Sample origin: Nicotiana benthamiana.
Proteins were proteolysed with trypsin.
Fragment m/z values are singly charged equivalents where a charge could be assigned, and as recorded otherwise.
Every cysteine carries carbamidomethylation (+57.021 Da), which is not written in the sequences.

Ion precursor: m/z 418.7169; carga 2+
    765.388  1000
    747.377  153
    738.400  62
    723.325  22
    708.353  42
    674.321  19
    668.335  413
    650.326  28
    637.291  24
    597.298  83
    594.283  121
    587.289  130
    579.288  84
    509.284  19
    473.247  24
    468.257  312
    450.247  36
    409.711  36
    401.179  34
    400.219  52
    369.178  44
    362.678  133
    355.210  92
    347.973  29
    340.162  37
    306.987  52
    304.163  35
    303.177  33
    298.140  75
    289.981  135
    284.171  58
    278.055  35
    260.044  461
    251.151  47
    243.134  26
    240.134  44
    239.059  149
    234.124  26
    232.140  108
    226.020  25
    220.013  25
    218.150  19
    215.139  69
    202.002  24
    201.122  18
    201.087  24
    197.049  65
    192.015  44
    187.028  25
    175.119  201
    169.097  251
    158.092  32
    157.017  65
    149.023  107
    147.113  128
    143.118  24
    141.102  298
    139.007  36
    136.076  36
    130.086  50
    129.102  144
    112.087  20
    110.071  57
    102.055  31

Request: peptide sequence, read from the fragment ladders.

The neutral mass of the precursor (m/z 418.7169, 2+) is 835.419 Da.

The y-ion series, read from the C-terminus, with a start of 19.018 (water plus a proton):
y1 147.113: +128.095 = K
y2 284.171: +137.058 = H
y4 468.257: +184.086 = tentatively P + S, order unknown
y5 597.298: +129.041 = E
y6 668.335: +71.037 = A
y7 765.388: +97.053 = P
Delta mass, final y ion to intact peptide (MH+): 71.04 = A

b ladder from the N-terminus, baseline proton = 1.007:
b2 169.097: +168.090 = tentatively A + P, order unknown
b3 240.134: +71.037 = A
b4 369.178: +129.044 = E

Putting the steps together: APAE[184.086 Da]HK. This is not a full sequence.

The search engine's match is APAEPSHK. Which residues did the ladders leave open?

184.086 = PS (calculated 184.085)
Its calculated mass is 835.419 Da, and the precursor gives 835.419.

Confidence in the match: 99%
What each peak is: 102.055 -> immonium E; 110.071 -> immonium H; 129.102 -> y1-H2O; 130.086 -> y1-NH3; 141.102 -> a2; 147.113 -> y1; 169.097 -> b2; 201.087 -> internal AE; 240.134 -> b3; 284.171 -> y2; 298.140 -> internal PAE; 369.178 -> b4; 409.711 -> precursor-H2O²⁺; 450.247 -> y4-H2O; 468.257 -> y4; 579.288 -> y5-H2O; 597.298 -> y5; 650.326 -> y6-H2O; 668.335 -> y6; 747.377 -> y7-H2O; 765.388 -> y7